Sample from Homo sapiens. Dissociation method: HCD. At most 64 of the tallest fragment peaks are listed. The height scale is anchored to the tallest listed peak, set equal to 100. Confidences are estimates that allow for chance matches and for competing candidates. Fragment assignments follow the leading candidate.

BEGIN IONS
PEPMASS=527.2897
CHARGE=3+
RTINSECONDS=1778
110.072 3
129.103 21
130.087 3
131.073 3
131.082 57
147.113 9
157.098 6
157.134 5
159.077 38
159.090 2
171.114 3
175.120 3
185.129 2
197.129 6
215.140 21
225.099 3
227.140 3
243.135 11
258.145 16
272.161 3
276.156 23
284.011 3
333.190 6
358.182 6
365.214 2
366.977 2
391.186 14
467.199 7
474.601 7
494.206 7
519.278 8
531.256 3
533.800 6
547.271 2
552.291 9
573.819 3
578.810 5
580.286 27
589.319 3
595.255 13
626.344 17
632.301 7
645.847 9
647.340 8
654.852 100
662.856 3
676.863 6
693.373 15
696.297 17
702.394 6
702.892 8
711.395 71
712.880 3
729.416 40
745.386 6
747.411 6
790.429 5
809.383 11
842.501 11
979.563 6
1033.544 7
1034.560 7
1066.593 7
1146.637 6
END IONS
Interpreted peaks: y1 +K = 147.11; y2 +E = 276.16; y3 +D = 391.19; y4 +K = 519.28; y6 +PI = 729.42; y6(2+) = 365.21; y7 +L = 842.50; y8 +H = 979.56; y9 +S = 1066.59; y9(2+) = 533.80; y11(2+) +GQ = 626.34; y12(2+) +G = 654.85; y13(2+) +L = 711.40; y13(3+) = 474.60; b2 +SA = 159.08; b3 +L = 272.16; y1-H2O = 129.10; y1-NH3 = 130.09; y2-H2O = 258.15; y10-NH3(2+) = 589.32; y12-H2O(2+) = 645.85; y13-H2O(2+) = 702.39; a2 = 131.08; prec(2+) = 790.43; internal-AL-CO = 157.13; internal-LG = 171.11; internal-AL = 185.13; internal-SH = 225.10; Imm-H = 110.07; y13-H2O(2+)+i = 702.89
Putative peptide: SALGGQSHLPIKDEK
Estimated confidence: 99%
Theoretical neutral mass: 1578.8366 Da; Explained intensity: 67%; Source protein: Transducin-like enhancer protein 4 (TLE4, Q04727); Protein positions: 174-188; Order not shown by the fragments: S1-A2, G5-Q6, P10-I11